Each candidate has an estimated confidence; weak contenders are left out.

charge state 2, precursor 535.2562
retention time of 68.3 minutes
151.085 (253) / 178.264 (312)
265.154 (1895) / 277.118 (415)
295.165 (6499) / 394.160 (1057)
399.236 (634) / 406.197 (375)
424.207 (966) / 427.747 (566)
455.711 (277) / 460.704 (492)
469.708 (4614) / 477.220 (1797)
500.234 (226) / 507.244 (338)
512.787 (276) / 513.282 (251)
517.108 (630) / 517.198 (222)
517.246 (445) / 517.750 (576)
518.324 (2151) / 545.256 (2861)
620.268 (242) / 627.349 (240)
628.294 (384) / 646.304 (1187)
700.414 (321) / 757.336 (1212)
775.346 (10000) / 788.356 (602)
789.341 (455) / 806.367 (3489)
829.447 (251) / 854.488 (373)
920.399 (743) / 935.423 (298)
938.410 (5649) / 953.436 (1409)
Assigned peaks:
ion	m/z
y2 +YL	295.165
y3 +E	424.207
b5	545.256
b6 +T	646.304
b7 +E	775.346
b8 +Y	938.410
y3-H2O	406.197
y4-H2O	507.244
b6-H2O	628.294
b7-H2O	757.336
b8-H2O	920.399
internal TEY	394.160
Putative IDs:
  QTSDITEYL 0.90
  TSGDLATEYL 0.05
Elemental formula: C46H72N10O19
Intensity explained: 57%
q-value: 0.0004
Protein match: General transcription and DNA repair factor IIH helicase/translocase subunit XPB (ERCC3, P19447)
Measured neutral mass: 1068.498 Da

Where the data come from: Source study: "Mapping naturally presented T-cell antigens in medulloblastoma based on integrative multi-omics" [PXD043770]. Species of origin: Homo sapiens. The peptides were not produced by a protease digestion step. Fragmentation: CID; instrument: Orbitrap Fusion Lumos.